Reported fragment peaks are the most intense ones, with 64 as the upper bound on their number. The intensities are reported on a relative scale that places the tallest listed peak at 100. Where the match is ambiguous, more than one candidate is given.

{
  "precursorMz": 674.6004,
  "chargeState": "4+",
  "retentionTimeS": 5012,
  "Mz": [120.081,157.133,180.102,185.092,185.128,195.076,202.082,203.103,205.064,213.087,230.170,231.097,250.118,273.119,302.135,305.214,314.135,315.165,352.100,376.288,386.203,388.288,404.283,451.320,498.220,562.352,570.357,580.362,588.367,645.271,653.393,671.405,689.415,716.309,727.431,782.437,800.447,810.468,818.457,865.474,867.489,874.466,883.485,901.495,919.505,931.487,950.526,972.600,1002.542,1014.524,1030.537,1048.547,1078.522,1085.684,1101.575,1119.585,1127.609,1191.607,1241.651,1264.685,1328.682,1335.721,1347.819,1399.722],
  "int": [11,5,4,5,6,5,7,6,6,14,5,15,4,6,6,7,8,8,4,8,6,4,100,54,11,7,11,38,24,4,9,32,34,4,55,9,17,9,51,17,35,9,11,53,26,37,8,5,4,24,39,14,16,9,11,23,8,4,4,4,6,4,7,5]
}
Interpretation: [TMTpro]-VPSTETEALASNLM[Oxidation]GM[Oxidation]FEK[TMTpro] (99%)
Molecular formula: C104[13C]14H193N23[15N]4O39S2; Calculated monoisotopic mass: 2694.3742 Da; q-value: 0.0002; Protein: Rab GDP dissociation inhibitor alpha (Gdi1, P50398); Protein positions: 119-137; Organism: Rattus norvegicus; Order taken from the database: P2-S3, L9-N12
Marked peaks:
immonium F 120.081
int AL-28 157.133
int PS 185.092
int AL 185.128
int SN 202.082
int TE-28 203.103
int M[Oxidation]G 205.064
int TE-18 213.087
int TE 231.097
int ASN 273.119
int TEA 302.135
cleaved tag 305.214
int SNL 315.165
int M[Oxidation]GM[Oxidation] 352.100
a(1) 376.288
int LASN 386.203
b(1) 404.283
y(1) 451.320
y(2)-18 562.352
b(3)-18 570.357
y(2) 580.362
b(3) 588.367
int PSTETE 645.271
b(4)-18 671.405
b(4) 689.415
y(3) 727.431
b(5)-18 800.447
y(4)-64 810.468
b(5) 818.457
y(5)-64 867.489
y(4) 874.466
b(6)-18 901.495
b(6) 919.505
y(5) 931.487
y(6)-64 1014.524
b(7)-18 1030.537
b(7) 1048.547
y(6) 1078.522
b(8)-18 1101.575
b(8) 1119.585
y(7)-64 1127.609
y(7) 1191.607
y(8)-64 1241.651
y(9)-64 1328.682
y(10)-64 1399.722

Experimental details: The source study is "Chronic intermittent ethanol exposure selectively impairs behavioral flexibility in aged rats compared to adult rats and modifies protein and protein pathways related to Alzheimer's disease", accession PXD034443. The sample analysed here came from Rattus norvegicus. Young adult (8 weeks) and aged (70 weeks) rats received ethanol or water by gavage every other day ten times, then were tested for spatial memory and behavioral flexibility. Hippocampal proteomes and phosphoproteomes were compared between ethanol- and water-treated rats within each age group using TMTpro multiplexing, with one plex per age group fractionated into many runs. Conditions of this sample: material: hippocampus; time: young adult (8 weeks old at start); tmt mix: ethanol gavage and water gavage rats; fraction: 24. Cleaved with trypsin. MS/MS acquired on Q Exactive HF.